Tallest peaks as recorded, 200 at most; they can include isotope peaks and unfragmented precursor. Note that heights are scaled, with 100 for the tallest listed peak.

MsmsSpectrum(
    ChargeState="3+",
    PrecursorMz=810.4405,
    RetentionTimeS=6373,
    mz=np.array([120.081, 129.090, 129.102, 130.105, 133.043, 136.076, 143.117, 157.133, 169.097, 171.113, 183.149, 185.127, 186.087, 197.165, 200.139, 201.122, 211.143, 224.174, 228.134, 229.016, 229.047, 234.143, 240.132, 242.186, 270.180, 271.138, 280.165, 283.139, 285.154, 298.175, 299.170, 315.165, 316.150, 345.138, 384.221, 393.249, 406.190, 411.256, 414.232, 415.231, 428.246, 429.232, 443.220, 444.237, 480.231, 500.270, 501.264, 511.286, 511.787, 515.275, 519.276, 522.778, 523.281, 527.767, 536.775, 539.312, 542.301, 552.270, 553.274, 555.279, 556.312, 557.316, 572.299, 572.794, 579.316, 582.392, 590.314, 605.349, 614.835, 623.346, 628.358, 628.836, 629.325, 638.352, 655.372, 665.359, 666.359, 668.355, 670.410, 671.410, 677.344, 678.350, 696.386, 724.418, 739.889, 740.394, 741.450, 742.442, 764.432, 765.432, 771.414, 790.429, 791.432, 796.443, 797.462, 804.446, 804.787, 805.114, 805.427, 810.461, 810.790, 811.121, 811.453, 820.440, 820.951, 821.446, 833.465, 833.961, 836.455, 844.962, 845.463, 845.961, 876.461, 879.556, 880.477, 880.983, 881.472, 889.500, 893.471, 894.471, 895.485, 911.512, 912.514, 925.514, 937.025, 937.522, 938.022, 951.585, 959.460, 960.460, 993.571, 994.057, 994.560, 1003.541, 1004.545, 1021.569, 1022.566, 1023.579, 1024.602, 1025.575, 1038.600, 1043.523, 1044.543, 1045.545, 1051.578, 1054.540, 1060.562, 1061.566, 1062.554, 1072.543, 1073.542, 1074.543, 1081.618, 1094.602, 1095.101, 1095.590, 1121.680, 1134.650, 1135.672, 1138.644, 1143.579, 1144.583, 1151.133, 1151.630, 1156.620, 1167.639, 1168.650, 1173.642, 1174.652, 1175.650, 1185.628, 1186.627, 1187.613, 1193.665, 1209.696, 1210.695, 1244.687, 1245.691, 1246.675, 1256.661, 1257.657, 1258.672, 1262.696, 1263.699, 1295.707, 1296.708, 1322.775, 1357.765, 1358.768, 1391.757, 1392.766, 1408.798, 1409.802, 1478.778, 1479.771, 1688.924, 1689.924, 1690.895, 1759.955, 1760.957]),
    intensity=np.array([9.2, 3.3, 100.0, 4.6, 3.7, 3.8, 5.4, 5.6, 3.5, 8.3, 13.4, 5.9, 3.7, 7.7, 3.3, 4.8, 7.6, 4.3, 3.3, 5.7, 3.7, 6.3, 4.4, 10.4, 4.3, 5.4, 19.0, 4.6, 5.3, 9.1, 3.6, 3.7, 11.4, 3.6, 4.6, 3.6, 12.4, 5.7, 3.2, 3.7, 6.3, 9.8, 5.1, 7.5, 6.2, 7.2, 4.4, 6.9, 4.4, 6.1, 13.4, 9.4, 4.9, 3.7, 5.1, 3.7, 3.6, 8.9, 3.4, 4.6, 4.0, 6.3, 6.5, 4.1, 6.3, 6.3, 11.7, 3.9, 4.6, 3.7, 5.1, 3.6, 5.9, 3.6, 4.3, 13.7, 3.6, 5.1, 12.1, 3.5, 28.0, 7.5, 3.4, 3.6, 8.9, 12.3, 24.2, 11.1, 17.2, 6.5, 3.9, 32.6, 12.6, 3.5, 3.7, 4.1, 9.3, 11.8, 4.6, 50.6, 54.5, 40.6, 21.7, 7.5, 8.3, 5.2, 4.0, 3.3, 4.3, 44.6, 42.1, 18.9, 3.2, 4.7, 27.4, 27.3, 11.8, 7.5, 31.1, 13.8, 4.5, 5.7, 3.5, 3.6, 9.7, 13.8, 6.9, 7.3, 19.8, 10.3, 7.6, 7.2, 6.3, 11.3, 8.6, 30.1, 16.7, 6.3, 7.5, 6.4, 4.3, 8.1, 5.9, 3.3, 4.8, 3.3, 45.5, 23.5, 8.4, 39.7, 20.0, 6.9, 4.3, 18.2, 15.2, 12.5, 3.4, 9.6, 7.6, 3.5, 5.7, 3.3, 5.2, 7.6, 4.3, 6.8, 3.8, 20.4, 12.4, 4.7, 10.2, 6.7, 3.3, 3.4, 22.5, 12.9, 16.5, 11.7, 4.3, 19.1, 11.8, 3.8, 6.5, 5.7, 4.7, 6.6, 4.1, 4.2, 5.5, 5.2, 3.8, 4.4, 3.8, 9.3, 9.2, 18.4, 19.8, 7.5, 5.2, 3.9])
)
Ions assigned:
- immonium C(cam), 133.043
- y2+, 234.143
- b2-H2O+, 240.132
- GNV internal, 271.138
- LGN internal, 285.154
- b3+, 315.165
- LGNV internal, 384.221
- y4+, 406.190
- NVIS internal, 414.232
- b4+, 428.246
- b9++, 480.231
- y5-H2O+, 501.264
- b5+, 515.275
- y5+, 519.276
- b10-H2O++, 527.767
- b10++, 536.775
- y6-H2O+, 572.299
- y6+, 590.314
- b6+, 628.358
- b12++, 628.836
- y7+, 677.344
- y7+ M+1, 678.350
- y16++, 764.432
- y8+, 790.429
- y8+ M+1, 791.432
- b16++, 820.440
- y9+, 889.500
- b9+, 959.460
- b9+ M+1, 960.460
- y10+, 1003.541
- y10+ M+1, 1004.545
- y11-NH3+, 1043.523
- a10+, 1044.543
- a10+ M+1, 1045.545
- b10-H2O+, 1054.540
- y11+, 1060.562
- y11+ M+1, 1061.566
- b10+, 1072.543
- b10+ M+1, 1073.542
- b10+ M+2, 1074.543
- y12-NH3+, 1156.620
- y12+, 1173.642
- y12+ M+1, 1174.652
- y12+ M+2, 1175.650
- b11+, 1185.628
- b11+ M+1, 1186.627
- y13+, 1244.687
- y13+ M+1, 1245.691
- b12+, 1256.661
- b12+ M+1, 1257.657
- b12+ M+2, 1258.672
- y14+, 1357.765
- y14+ M+1, 1358.768
Sequence: KEGISINC[+57.0215]GLLALGNVISALGDKS [99%]
Mods: carbamidomethylation on C8 | Theoretical neutral mass: 2428.2996 Da | Matched intensity: 29% | Bond coverage: 18 of 23 | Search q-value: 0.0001 | Species: Homo sapiens

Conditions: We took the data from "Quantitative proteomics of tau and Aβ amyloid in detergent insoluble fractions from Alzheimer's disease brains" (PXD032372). Taxon: Homo sapiens. Sample details: material: frontal cortex; clinical group: Alzheimer's disease. The protein sample was treated with Lys-N for digestion. Recorded with HCD fragmentation (instrument: Orbitrap Eclipse).